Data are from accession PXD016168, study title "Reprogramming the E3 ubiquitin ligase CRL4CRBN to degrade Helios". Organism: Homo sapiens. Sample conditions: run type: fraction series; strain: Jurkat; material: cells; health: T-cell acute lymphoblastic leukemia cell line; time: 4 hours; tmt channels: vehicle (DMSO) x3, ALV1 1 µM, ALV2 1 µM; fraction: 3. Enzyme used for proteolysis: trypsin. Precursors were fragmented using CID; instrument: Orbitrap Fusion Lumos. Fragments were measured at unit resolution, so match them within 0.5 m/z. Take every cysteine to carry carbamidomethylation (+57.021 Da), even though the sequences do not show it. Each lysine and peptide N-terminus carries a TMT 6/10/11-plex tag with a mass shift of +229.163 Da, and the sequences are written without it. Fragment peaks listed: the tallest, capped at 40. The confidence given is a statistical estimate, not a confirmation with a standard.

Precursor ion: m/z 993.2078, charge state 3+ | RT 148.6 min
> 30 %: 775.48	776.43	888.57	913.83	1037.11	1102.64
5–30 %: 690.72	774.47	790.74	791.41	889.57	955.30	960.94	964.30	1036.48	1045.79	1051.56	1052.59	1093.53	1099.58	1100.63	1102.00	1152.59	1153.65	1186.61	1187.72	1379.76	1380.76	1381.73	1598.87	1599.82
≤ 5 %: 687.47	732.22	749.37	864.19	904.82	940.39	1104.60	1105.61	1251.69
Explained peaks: y5 = 775.48 | y6 +L = 888.57 | y7 +Y = 1051.56 | y8 +T = 1152.59 | y9 +V = 1251.69 | y10 +Q = 1379.76 | b4 = 687.47 | b5 +S = 774.47 | b8 +PEV = 1099.58 | b9 +S = 1186.61 | b13 = 1598.87 | b14 2+ +Q = 864.19 | b15 2+ +V = 913.83 | b16 2+ +T = 964.30 | b18 2+ +YL = 1102.00 | b16-H2O 2+ = 955.30 | b17-H2O 2+ = 1036.48 | b13-H2O 2+ or b13-NH3 2+ = 791.41 | y5 isotope = 776.43 | y6 isotope = 889.57 | y7 isotope = 1052.59 | b8 isotope = 1100.63 | b9 isotope = 1187.72 | b13 isotope = 1599.82
Possible sequences:
1. DLTQSPEVSPTTIQVTYLPSSQK (90%)
Modified residues: only the fixed ones; Elemental formula: C126[13C]8H219N29[15N]2O44; Precursor error: -1.5 ppm; Cleavages seen: 10 of 22; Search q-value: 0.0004; Protein: Protein C1orf43 (C1orf43, Q9BWL3); Protein positions: 207-229; Precursor neutral mass: 2976.602 Da